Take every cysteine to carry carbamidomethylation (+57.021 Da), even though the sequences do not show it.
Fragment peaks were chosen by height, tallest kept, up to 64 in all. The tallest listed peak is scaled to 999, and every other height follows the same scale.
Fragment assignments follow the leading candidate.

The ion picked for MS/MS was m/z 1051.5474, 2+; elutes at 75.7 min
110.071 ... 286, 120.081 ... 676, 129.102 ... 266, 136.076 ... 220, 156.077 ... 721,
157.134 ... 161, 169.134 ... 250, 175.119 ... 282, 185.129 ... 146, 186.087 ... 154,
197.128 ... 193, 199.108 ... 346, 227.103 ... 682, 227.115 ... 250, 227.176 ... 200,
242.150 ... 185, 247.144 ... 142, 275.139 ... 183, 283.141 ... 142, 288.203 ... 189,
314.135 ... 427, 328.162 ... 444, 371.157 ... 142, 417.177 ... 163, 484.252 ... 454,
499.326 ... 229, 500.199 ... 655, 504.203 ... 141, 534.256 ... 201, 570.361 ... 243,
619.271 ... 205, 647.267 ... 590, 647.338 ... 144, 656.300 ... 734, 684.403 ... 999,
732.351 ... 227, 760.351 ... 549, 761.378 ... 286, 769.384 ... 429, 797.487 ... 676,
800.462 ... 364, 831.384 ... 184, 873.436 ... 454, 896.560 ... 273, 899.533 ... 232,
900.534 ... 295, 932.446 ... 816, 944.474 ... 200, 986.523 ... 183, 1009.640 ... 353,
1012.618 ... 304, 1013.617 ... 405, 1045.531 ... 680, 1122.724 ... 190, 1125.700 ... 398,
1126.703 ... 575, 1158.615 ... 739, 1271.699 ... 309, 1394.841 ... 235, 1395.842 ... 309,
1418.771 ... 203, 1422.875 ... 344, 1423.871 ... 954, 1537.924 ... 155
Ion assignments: [(156.077, "y1+"), (227.115, "y2+"), (328.162, "y3+"), (484.252, "y5+"), (656.300, "y7+"), (769.384, "y8+"), (932.446, "y9+"), (1045.531, "y10+"), (1158.615, "y11+"), (1271.699, "y12+"), (1418.771, "y13+"), (185.129, "b2+"), (831.384, "b8+"), (944.474, "b9+"), (157.134, "a2+"), (314.135, "int PES"), (371.157, "int PESG"), (500.199, "int PESGE"), (647.267, "int PESGEF"), (110.071, "immonium H"), (120.081, "immonium F"), (136.076, "immonium Y")]
Sequence: IAPESGEFIIIYLGDGVTAH
Match confidence: 0.99
Mods: none; Molecular formula: C97H148N22O30; Calculated mass: 2101.0732 Da; Precursor error: +3.4 ppm; Bonds covered: 12 of 19; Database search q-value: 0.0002; Residues the ladder does not order: I1-A2, P3-E7, G14-D15, G16-V17

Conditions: Peptides were produced with trypsin as the protease. Spectra from Orbitrap Exploris 480, fragmentation method HCD.